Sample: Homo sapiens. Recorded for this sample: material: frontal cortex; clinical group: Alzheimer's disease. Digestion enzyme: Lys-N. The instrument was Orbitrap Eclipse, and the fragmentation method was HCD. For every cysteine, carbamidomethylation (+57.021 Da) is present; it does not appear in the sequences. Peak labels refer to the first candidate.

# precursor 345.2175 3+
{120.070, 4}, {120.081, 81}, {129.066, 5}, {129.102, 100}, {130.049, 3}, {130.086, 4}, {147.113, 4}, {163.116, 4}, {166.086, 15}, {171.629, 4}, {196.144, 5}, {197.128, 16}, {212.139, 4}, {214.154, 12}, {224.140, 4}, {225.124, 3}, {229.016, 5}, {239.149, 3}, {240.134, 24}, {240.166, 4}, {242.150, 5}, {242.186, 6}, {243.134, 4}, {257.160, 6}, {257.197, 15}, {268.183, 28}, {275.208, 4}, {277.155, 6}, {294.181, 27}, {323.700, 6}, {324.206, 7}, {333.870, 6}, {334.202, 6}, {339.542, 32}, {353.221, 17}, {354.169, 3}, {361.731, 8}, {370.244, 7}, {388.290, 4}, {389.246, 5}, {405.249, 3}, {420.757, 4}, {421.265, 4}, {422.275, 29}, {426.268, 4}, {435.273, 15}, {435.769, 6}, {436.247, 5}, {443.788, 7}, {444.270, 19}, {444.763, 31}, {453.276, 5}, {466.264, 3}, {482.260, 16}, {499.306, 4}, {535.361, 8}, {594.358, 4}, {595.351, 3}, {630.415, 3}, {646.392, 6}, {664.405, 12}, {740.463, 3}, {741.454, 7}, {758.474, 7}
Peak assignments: 166.086 y1; 294.181 y2; 422.275 y3; 535.361 y4; 268.183 y4^2; 664.405 y5; 389.246 y6^2; 453.276 y7^2; 257.160 b2; 370.244 b3; 740.463 b6; 277.155 y2-17; 405.249 y3-17; 646.392 y5-18; 323.700 y5-18^2; 444.270 y7-18^2; 444.763 y7-17^2; 239.149 b2-18; 240.134 b2-17; 120.081 b2-18^2; 353.221 b3-17; 482.260 b4-17; 594.358 b5-18; 595.351 b5-17; 361.731 b6-18^2; 426.268 b7-17^2; 339.542 p-17^3; 214.154 internal QI-28; 225.124 internal IE-18; 242.150 internal QI; 242.186 internal IK; 243.134 internal IE; 257.197 internal KK
ID: KQIEIKKF
Reliability: confident
Other candidates: none found
Formula: C49H84N12O12
Calculated mass: 1032.6332 Da
Mass error: -2.4 ppm
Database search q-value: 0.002
Taxon: Homo sapiens
Measured neutral mass: 1032.631 Da